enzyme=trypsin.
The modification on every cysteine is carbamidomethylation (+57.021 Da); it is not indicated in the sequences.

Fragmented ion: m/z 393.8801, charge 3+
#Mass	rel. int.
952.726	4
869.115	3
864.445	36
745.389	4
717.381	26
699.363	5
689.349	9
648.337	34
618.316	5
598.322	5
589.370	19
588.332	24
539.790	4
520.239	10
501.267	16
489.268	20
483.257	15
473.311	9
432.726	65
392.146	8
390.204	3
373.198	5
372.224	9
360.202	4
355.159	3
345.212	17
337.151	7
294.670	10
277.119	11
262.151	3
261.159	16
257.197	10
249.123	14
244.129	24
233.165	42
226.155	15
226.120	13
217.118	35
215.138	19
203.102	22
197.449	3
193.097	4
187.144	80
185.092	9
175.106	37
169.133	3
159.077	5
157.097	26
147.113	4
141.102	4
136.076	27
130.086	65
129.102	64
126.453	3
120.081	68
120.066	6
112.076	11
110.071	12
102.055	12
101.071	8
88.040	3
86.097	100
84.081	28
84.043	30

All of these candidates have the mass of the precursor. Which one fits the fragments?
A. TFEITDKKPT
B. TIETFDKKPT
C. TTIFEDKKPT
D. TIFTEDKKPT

The peptide is TTIFEDKKPT (C).

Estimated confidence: 99%
Peak annotations:
  84.043 immonium E-H2O
  84.081 immonium K-NH3
  86.097 immonium L/I
  88.040 immonium D
  102.055 y1-H2O
  120.066 y1
  120.081 immonium F
  175.106 a2
  185.092 b2-H2O
  187.144 int. TI-CO
  203.102 b2
  215.138 int. TI
  217.118 y2
  226.155 int. KP
  233.165 int. IF-CO
  244.129 int. DK
  249.123 int. FE-CO
  257.197 int. KK
  261.159 int. IF
  277.119 int. FE
  294.670 y5(2+)
  345.212 y3
  372.224 int. DKK
  390.204 int. IFE
  392.146 int. FED
  432.726 y7(2+)
  473.311 y4
  489.268 y8(2+)
  501.267 int. EDKK
  520.239 int. FEDK
  539.790 y9(2+)
  588.332 y5
  699.363 y6-H2O
  717.381 y6
  864.445 y7